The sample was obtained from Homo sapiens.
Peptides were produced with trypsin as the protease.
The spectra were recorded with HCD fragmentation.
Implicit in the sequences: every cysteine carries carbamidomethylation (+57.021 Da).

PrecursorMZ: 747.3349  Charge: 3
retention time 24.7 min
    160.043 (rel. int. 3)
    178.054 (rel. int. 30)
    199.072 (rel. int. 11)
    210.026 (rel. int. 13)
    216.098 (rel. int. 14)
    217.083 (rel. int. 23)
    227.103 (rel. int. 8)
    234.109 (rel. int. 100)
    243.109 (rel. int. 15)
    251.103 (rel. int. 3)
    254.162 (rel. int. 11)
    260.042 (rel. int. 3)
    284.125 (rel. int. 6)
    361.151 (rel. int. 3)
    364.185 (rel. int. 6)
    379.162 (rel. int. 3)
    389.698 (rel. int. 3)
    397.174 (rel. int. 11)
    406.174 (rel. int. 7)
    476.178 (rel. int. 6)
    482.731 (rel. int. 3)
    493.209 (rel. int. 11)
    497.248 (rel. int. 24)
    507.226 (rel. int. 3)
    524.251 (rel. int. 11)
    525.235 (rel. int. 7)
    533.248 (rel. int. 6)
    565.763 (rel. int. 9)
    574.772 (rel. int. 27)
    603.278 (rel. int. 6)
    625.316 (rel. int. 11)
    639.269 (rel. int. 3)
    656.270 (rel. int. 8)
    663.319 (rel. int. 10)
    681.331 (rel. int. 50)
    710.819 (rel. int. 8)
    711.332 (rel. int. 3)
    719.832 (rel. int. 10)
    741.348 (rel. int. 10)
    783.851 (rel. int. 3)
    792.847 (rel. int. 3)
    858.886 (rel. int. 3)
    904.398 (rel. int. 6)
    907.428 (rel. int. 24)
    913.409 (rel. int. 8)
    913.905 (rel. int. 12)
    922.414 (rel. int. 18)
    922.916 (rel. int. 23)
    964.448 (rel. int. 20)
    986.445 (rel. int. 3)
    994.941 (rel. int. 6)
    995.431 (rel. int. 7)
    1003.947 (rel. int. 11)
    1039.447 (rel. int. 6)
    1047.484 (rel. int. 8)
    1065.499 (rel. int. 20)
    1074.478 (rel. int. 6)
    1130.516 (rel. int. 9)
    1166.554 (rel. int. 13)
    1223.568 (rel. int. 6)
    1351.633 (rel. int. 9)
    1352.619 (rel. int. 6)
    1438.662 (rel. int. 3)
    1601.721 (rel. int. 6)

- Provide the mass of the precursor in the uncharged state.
  2238.983 Da. Working: subtract the proton mass 1.00728 from the m/z, then multiply by 3.

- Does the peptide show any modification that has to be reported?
  No.

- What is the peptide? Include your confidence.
  - RPGGEPSPEGTTGQSYNQYSQ (prob. 99%)

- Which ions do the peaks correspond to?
  234.109: y2 | 681.331: b7 | 574.772: b12-H2O 2+ | 907.428: b9 | 497.248: b5 | 922.916: b18 2+ isotope | 217.083: y2-NH3 | 1065.499: b11 | 964.448: b10 | 922.414: b18 2+ | 243.109: internal-NQ | 216.098: y2-H2O | 1166.554: b12 | 913.905: b18-NH3 2+ | 524.251: b11-H2O 2+ | 1003.947: b19 2+ | 493.209: internal-QSYN | 254.162: b2 | 397.174: y3 | 719.832: b15 2+ | 663.319: b7-H2O | 1351.633: b14 | 913.409: b18-H2O 2+ | 227.103: internal-EP | 710.819: b15-H2O 2+ | 1047.484: b11-H2O | 525.235: y4 | 995.431: b19-NH3 2+ | 406.174: internal-YNQ | 533.248: b11 2+ | 1601.721: b16 | 1223.568: b13 | 284.125: internal-GEP | 603.278: b13-H2O 2+ | 994.941: b19-H2O 2+ | 792.847: b16-NH3 2+ | 639.269: y5 | 379.162: y3-H2O | 1438.662: b15 | 389.698: b8 2+ | 251.103: internal-SY | 507.226: y4-H2O | 482.731: b10 2+ | 711.332: b15-NH3 2+

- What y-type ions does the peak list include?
  y2, y3, y4 and y5.

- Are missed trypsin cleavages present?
  There are none.

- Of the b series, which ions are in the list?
  b2, b5, b7, b8, b9, b10, b11, b12, b13, b14, b15, b16, b18 and b19.